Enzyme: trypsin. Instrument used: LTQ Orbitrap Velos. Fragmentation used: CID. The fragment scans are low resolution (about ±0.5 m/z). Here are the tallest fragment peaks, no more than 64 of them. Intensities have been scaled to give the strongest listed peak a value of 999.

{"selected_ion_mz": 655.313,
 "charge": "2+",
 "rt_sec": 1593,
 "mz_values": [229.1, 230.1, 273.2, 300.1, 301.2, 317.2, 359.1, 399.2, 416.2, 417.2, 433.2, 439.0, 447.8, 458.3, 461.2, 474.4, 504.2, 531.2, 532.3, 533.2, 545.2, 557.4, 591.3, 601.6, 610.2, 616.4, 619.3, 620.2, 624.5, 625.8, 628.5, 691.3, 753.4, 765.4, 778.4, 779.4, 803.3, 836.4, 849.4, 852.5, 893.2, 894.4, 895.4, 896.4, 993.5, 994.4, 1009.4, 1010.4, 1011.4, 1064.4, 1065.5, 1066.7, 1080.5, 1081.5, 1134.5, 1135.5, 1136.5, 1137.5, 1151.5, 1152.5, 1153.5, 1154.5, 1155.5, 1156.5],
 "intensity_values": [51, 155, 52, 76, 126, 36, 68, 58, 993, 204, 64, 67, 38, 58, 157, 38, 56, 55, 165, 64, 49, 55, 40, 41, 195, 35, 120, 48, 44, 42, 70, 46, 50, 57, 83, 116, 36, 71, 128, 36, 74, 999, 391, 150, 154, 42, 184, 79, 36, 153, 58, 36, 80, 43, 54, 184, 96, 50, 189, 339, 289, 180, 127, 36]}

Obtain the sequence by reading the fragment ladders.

The neutral mass calculated from the precursor m/z 655.313 and charge 2+ is 1308.611 Da.

y ions: C-terminus first, starting mass water plus a proton (19.018):
y? 317.2: +298.2 = a stretch of undetermined residues
y? 416.2: +99.0 = V
y? 531.2: +115.0 = D
y? 691.3: +160.1 = C(+57.02)
y? 778.4: +87.1 = S
y? 849.4: +71.0 = A
y? 1009.4: +160.0 = C(+57.02)
Intact peptide (MH+) less the final y ion: 300.2 = A with the terminal +229.16

From a start of one proton (1.007), the b ions read from the N-terminal end:
b1 301.2: +300.2 = A with the terminal +229.16
b2 461.2: +160.0 = C(+57.02)
b3 532.3: +71.1 = A
b4 619.3: +87.0 = S
b5 779.4: +160.1 = C(+57.02)
b6 894.4: +115.0 = D
b7 993.5: +99.1 = V
b8 1064.4: +70.9 = A
b9 1135.5: +71.1 = A
Step from the last b ion to MH+ less water: 156.1 = R

Answer: the peptide is [TMT6plex]-AC[Carbamidomethyl]ASC[Carbamidomethyl]DVAAR, with calculated mass 1308.612 Da.

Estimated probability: 99%
Assignments: 317.2 [y3 +AAR], 416.2 [y4 +V], 531.2 [y5 +D], 691.3 [y6 +C[Carbamidomethyl]], 778.4 [y7 +S], 849.4 [y8 +A], 1009.4 [y9 +C[Carbamidomethyl]], 301.2 [b1 +[TMT6plex]-A], 461.2 [b2 +C[Carbamidomethyl]], 532.3 [b3 +A], 619.3 [b4 +S], 779.4 [b5 +C[Carbamidomethyl]], 894.4 [b6 +D], 993.5 [b7 +V], 1064.4 [b8 +A], 1135.5 [b9 +A], 229.1 [y2-NH3], 300.1 [y3-NH3], 399.2 [y4-NH3], 273.2 [a1], 433.2 [a2], 504.2 [a3], 591.3 [a4], 417.2 [y4 M+1], 533.2 [b3 M+1], 620.2 [b4 M+1], 895.4 [b6 M+1], 994.4 [b7 M+1], 1010.4 [y9 M+1], 1065.5 [b8 M+1], 1136.5 [b9 M+1]